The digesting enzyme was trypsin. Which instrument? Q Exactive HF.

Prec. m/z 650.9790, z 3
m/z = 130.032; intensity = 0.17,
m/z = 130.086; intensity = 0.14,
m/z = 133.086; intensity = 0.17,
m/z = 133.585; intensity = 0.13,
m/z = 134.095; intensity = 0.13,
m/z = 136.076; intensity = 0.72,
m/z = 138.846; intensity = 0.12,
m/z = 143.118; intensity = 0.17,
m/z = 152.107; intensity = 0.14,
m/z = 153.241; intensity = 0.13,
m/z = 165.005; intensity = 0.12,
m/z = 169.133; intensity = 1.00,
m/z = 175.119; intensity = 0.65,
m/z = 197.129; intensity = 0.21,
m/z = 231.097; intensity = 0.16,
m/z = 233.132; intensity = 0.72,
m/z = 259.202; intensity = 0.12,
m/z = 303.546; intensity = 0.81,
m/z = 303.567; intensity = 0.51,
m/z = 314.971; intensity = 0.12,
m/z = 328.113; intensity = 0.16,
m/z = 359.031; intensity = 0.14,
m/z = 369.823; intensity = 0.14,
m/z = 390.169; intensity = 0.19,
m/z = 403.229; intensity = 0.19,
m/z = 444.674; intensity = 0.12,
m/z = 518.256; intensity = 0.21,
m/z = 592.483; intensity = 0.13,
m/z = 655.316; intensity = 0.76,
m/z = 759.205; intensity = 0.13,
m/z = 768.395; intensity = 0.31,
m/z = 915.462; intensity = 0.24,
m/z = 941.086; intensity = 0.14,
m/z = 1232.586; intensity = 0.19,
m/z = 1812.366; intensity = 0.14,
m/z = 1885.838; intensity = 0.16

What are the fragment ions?
y1 +R 175.12
y3 +ID 403.23
y4 +D 518.26
y5 +H 655.32
y6 +L 768.40
y7 +F 915.46
y10 +TSE 1232.59
b3 +M(ox)IE 390.17
b2-CH4SO 197.13
a2 233.13

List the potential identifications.
1. M(ox)IEESLTSEFLHDIDR, very strong, 99%